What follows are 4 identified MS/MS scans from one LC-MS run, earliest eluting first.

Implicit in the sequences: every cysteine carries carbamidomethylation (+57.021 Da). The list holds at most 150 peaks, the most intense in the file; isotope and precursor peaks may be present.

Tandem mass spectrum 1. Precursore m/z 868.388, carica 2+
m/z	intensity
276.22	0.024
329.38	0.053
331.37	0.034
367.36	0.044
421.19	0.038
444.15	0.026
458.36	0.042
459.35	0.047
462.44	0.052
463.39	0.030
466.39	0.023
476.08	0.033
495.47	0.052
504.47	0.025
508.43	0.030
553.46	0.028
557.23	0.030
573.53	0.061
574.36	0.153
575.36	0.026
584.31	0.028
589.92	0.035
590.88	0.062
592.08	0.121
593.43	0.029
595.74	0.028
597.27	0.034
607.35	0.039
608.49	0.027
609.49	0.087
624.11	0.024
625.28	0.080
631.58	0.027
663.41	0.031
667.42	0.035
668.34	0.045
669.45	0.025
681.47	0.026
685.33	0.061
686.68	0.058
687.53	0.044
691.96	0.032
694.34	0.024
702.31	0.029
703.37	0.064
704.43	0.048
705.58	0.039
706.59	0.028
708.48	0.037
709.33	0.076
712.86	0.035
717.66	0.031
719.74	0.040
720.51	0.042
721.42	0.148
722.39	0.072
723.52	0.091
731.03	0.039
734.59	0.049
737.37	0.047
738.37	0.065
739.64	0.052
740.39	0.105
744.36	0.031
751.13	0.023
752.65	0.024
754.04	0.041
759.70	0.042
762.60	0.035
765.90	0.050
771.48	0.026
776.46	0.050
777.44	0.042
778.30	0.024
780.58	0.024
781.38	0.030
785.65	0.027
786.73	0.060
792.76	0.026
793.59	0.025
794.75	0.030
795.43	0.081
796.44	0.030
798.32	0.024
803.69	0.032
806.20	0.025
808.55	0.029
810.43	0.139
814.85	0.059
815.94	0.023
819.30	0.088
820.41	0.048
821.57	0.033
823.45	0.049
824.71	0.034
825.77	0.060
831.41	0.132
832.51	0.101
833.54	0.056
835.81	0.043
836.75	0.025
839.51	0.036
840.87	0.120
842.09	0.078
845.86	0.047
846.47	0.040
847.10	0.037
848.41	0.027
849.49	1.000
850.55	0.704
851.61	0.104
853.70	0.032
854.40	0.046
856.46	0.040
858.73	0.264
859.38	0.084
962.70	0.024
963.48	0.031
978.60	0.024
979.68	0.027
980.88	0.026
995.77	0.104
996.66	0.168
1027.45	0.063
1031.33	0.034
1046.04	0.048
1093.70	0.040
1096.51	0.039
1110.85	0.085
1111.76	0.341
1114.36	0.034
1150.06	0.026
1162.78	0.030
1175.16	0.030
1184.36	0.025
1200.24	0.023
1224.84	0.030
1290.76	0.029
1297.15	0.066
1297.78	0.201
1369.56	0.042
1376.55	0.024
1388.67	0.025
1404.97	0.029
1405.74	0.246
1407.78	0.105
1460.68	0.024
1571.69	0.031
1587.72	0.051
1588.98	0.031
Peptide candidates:
1. MGSYWDEGSNNGATLK(+6.02) (confident)
Chemical formula: C67[13C]6H108N20O27S | Monoisotopic mass: 1734.7615 Da | Backbone bonds with an ion: 9 of 15 | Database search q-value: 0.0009 | Protein match: Uncharacterized protein YPL245W (YPL245W, Q12179)
Explained peaks:
276.22 b3
367.36 y3
495.47 y5
607.35 b5-H2O
609.49 y6
625.28 b5
723.52 y7
740.39 b6
810.43 y8
849.49 y9-H2O
850.55 y9-H2O isotope
859.38 precursor-H2O^2+
978.60 y10-H2O
996.66 y10
1111.76 y11
1297.78 y12
1369.56 b13

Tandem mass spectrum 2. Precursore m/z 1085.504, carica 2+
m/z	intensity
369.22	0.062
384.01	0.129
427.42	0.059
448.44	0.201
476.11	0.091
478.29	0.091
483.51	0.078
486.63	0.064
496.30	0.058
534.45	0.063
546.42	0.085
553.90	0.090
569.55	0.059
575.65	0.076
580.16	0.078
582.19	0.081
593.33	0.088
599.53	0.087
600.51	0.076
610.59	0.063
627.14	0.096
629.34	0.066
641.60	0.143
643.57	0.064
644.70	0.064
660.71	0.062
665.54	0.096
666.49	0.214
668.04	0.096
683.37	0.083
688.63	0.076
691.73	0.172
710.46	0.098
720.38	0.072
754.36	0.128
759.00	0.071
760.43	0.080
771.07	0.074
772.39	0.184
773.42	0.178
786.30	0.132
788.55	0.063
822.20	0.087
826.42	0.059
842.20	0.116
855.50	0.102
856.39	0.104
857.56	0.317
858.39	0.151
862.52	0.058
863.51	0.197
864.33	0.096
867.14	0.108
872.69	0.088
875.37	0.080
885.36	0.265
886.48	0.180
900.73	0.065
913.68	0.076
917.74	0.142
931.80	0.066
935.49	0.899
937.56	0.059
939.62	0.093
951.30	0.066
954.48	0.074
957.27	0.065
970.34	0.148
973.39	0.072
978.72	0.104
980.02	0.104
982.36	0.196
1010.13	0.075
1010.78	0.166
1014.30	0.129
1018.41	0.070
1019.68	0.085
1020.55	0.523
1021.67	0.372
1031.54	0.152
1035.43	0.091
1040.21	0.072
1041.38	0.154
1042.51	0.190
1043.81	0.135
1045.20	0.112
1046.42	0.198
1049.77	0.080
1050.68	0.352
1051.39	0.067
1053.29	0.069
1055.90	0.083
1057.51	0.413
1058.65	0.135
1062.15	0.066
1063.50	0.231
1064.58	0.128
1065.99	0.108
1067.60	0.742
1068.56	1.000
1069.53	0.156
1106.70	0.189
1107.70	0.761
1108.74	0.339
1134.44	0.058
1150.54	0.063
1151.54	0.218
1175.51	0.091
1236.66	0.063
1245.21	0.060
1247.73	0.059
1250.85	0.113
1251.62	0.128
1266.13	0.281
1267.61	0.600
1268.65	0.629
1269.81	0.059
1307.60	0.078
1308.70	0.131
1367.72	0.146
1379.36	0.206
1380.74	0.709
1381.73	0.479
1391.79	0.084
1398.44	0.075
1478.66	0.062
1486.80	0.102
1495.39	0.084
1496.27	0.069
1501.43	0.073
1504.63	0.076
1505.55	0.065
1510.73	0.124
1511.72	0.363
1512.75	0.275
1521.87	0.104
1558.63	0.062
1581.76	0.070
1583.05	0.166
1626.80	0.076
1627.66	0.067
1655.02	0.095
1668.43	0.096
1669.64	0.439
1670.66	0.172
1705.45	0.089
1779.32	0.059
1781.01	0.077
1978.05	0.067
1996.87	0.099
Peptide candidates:
1. AGSEGVSAMICSPQESMGPLR(+6.02) (confident)
Chemical formula: C81[13C]6H146N26O32S3 | Monoisotopic mass: 2168.9960 Da | Backbone bonds with an ion: 9 of 20 | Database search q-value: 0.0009 | Protein match: ATP-dependent RNA helicase MAK5 (MAK5, P38112)
Explained peaks:
448.44 y4
666.49 y6
772.39 b9-H2O
885.36 b10-H2O or y16^2+
913.68 y17^2+
1020.55 y9
1021.67 y9 isotope
1063.50 b11
1064.58 b11 isotope
1107.70 y10
1108.74 y10 isotope
1150.54 b12
1267.61 y11
1380.74 y12
1381.73 y12 isotope
1504.63 b15
1505.55 b15 isotope
1511.72 y13
1512.75 y13 isotope
1669.64 y15
1670.66 y15 isotope

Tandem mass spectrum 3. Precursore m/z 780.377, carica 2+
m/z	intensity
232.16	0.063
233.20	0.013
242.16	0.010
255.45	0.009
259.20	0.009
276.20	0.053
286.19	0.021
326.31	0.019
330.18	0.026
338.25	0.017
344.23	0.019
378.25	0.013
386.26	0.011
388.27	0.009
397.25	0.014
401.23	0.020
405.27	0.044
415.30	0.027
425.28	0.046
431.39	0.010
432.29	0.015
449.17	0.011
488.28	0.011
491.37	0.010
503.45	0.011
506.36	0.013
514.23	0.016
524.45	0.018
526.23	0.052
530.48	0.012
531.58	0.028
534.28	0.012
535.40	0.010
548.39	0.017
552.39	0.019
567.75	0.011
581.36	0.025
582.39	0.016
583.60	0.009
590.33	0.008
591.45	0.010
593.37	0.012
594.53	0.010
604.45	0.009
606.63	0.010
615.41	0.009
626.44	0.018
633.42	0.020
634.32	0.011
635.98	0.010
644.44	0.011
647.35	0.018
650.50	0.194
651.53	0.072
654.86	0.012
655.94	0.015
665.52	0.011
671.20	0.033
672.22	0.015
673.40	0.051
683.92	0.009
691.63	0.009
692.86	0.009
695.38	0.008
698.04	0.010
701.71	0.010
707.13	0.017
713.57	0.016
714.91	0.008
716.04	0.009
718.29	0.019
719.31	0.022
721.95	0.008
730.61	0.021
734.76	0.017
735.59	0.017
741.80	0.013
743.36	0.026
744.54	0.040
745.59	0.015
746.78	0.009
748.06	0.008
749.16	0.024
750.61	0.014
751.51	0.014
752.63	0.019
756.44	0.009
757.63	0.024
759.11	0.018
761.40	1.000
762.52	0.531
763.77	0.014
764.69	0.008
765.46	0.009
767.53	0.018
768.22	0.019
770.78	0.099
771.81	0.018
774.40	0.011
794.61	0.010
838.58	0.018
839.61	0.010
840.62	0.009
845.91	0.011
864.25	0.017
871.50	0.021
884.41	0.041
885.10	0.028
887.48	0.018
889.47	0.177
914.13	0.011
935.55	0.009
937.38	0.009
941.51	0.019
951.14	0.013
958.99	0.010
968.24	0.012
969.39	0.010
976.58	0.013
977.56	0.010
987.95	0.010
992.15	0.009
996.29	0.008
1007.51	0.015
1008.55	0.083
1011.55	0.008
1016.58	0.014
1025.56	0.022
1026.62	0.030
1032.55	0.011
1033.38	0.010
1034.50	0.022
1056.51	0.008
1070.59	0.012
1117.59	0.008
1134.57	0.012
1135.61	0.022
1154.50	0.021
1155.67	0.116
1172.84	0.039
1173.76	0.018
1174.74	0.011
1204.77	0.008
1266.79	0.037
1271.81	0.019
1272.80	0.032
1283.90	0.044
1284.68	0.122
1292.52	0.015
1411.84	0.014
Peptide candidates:
1. FQEFLDTFTSYR(+6.02) (confident)
Chemical formula: C67[13C]6H100N16O22 | Monoisotopic mass: 1558.7399 Da | Backbone bonds with an ion: 3 of 11 | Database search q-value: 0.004 | Protein match: DNA replication licensing factor MCM3 (MCM3, P24279)
Explained peaks:
276.20 b2
405.27 b3
1008.55 y8
1155.67 y9
1266.79 y10-H2O
1284.68 y10

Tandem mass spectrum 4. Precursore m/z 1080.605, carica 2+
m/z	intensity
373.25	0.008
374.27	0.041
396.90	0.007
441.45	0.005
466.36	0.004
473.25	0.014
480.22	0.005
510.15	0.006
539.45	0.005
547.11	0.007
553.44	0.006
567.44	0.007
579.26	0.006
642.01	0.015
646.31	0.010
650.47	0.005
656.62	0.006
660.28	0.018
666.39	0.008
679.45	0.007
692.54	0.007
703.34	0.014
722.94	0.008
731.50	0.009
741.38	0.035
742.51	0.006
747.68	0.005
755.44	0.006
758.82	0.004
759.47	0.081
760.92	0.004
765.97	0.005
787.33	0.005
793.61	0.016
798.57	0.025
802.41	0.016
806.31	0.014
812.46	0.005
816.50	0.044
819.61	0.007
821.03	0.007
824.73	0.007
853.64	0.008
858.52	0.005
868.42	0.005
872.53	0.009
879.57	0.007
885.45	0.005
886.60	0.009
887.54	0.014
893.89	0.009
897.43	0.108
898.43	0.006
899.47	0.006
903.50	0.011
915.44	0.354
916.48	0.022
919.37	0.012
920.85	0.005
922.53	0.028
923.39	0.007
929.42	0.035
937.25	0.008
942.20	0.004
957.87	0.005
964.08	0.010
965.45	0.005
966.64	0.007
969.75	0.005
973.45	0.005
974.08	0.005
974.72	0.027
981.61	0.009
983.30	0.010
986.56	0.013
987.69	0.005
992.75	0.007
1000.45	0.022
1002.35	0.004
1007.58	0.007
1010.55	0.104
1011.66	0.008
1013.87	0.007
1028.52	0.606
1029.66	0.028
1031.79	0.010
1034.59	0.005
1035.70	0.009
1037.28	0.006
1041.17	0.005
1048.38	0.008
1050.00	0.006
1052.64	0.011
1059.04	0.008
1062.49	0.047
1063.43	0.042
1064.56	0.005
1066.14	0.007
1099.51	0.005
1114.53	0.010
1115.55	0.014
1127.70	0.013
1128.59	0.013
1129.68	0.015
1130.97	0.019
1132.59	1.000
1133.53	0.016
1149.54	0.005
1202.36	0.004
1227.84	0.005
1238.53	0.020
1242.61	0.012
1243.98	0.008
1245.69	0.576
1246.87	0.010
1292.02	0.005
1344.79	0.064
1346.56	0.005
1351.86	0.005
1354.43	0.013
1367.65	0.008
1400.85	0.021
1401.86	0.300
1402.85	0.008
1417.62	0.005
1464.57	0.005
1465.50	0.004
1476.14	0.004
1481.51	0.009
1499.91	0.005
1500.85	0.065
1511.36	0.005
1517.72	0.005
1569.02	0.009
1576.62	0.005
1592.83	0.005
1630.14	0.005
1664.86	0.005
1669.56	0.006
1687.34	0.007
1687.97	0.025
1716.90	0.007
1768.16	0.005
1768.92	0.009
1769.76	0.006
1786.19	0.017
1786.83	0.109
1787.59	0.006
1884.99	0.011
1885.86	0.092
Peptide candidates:
1. VICASEVGVIPIENSLVVQK(+6.02) (fairly confident)
Chemical formula: C89[13C]6H164N24O30S | Monoisotopic mass: 2159.1967 Da | Backbone bonds with an ion: 7 of 19 | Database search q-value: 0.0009 | Protein match: Glutamate synthase [NADH] (GLT1, Q12680)
Explained peaks:
741.38 b7-H2O
742.51 b7-H2O isotope
759.47 b7
816.50 b8
897.43 b9-H2O
898.43 b9-H2O isotope
915.44 b9
916.48 b9 isotope
922.53 y8
923.39 y8 isotope
974.72 y18^2+
1000.45 a10
1010.55 b10-H2O
1011.66 b10-H2O isotope
1028.52 b10
1029.66 b10 isotope
1132.59 y10
1133.53 y10 isotope
1245.69 y11
1246.87 y11 isotope
1344.79 y12
1401.86 y13
1402.85 y13 isotope
1500.85 y14

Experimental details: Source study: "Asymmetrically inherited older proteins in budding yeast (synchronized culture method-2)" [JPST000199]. Sample organism: Saccharomyces cerevisiae. Conditions of this sample: run type: fraction series; material: daughter cells; time: one synchronized cell cycle from virgin G1 cells; fraction: 4. Peptides were produced with trypsin as the protease. Instrument used: LTQ Orbitrap. Fragment tolerance: 0.5 m/z.